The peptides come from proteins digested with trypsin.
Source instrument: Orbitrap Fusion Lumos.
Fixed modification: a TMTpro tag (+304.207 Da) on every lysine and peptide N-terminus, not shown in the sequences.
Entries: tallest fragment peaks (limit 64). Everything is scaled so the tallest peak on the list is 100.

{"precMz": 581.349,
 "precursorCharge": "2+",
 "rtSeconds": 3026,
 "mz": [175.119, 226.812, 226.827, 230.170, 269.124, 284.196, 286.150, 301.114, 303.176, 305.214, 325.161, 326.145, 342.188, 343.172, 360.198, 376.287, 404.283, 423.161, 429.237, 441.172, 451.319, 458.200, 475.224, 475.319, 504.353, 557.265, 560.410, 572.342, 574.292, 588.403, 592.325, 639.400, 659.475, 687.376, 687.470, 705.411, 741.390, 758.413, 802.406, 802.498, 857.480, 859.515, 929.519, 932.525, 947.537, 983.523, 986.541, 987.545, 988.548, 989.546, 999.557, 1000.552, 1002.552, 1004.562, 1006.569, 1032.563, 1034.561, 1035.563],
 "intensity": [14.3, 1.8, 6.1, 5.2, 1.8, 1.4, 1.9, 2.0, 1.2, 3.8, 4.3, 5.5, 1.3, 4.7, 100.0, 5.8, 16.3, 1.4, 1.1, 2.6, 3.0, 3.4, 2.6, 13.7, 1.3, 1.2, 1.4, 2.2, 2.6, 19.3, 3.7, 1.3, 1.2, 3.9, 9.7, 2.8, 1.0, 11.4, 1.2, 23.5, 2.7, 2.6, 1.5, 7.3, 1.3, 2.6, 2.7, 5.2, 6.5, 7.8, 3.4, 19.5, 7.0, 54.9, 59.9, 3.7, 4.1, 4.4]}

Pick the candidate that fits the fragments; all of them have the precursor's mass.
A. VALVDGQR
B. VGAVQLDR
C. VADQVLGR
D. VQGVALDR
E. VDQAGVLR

It's A: VALVDGQR. Matches (b and y ions) = 13 for A, 3 for B, 6 for C, 3 for D and 3 for E.

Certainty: 0.99
Assignments:
  175.119 y1+ +R
  303.176 y2+ +Q
  360.198 y3+ +G
  475.224 y4+ +D
  574.292 y5+ +V
  687.376 y6+ +L
  758.413 y7+ +A
  404.283 b1+ +V
  475.319 b2+ +A
  588.403 b3+ +L
  687.470 b4+ +V
  802.498 b5+ +D
  859.515 b6+ +G
  286.150 y2-NH3+
  342.188 y3-H2O+
  343.172 y3-NH3+
  458.200 y4-NH3+
  557.265 y5-NH3+
  741.390 y7-NH3+
  376.287 a1+
  560.410 a3+
  659.475 a4+
  572.342 prec-H2O++
  284.196 internal ALV
  301.114 internal DGQ
  305.214 tag ion